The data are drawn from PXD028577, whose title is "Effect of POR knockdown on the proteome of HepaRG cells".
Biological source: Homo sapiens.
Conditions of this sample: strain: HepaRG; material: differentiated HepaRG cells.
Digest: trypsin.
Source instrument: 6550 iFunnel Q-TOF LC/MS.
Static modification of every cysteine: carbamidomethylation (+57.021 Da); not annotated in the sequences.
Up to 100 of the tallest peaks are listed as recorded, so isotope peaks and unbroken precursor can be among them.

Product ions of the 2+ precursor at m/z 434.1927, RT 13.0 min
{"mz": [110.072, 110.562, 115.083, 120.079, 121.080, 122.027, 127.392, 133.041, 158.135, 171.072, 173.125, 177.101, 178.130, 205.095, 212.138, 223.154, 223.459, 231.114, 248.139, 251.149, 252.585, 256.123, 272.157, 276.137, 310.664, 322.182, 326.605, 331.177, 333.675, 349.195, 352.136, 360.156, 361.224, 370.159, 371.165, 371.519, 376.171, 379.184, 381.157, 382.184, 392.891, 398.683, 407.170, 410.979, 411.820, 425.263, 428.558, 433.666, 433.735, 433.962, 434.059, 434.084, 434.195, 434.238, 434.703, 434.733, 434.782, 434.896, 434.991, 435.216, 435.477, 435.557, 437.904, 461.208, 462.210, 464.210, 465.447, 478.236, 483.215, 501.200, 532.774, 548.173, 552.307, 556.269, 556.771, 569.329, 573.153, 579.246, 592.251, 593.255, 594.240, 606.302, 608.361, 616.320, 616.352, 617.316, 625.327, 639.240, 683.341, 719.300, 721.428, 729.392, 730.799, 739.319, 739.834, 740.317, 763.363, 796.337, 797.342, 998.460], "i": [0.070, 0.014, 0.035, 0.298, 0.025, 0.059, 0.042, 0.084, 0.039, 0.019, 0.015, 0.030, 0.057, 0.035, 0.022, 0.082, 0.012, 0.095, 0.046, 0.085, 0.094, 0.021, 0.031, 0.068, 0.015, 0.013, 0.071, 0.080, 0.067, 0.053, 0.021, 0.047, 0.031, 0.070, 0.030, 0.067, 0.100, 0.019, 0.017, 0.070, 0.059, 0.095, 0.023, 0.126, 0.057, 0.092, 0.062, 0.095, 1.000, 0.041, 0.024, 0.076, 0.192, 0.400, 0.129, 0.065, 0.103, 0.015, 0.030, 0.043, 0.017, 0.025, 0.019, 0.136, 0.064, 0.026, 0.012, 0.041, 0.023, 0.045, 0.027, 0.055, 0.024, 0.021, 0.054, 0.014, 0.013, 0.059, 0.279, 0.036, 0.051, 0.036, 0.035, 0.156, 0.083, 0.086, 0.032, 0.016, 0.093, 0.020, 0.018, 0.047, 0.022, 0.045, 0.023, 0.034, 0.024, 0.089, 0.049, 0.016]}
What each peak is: 120.079 (imm(F)) | 592.251 (y(5)) | 461.208 (y(4)) | 796.337 (y(7)) | 370.159 (y(6)++) | 276.137 (b(3)) | 462.210 (y(4) isotope) | 797.342 (y(7) isotope) | 248.139 (a(3)) | 739.319 (y(6)) | 593.255 (y(5) isotope) | 740.317 (y(6) isotope) | 407.170 (b(4))
Putative peptide: AGFMNDGR - 95%
Modifications: none; Explained intensity: 18%; Organism: Homo sapiens; Neutral mass: 866.371 Da